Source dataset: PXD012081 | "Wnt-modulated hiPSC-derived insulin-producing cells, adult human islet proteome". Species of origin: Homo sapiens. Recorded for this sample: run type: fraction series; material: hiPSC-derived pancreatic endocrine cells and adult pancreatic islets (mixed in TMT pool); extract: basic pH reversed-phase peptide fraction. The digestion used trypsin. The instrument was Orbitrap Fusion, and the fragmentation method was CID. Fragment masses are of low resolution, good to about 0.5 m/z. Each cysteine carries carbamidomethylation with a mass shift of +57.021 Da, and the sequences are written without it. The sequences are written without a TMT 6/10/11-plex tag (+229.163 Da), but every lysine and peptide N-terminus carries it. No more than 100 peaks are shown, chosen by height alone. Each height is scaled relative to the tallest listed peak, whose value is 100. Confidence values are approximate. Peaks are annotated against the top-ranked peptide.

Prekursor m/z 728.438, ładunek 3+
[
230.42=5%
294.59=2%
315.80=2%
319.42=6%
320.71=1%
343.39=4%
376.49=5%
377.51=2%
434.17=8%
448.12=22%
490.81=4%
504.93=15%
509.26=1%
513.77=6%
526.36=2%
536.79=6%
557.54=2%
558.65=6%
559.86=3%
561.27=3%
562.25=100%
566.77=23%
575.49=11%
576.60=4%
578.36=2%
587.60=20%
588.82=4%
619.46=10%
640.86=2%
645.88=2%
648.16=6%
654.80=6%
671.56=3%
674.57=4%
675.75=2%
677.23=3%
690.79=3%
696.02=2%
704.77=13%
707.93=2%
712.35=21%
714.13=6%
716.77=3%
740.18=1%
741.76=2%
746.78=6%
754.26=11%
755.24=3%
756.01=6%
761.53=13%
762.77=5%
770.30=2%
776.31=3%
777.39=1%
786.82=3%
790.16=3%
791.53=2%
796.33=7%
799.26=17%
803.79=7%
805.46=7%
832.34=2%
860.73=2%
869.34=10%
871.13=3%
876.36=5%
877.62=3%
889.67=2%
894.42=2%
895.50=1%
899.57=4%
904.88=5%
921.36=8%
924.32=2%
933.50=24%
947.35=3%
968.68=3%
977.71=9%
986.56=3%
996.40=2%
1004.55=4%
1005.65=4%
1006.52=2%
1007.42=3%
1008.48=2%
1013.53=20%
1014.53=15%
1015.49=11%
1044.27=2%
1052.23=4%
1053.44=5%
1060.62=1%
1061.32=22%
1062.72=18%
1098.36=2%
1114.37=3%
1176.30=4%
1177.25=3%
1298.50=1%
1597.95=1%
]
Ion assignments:
566.77: y6++
799.26: y10++
924.32: b7
562.25: b9++
933.50: y13-NH3++ or y13-H2O++
Candidate sequences: {"AATNSYSQALKLTK": "about even, 55%", "KPPLLNNADSVQAK at M+1": "less likely, 5%"}
Measured neutral mass: 2182.292 Da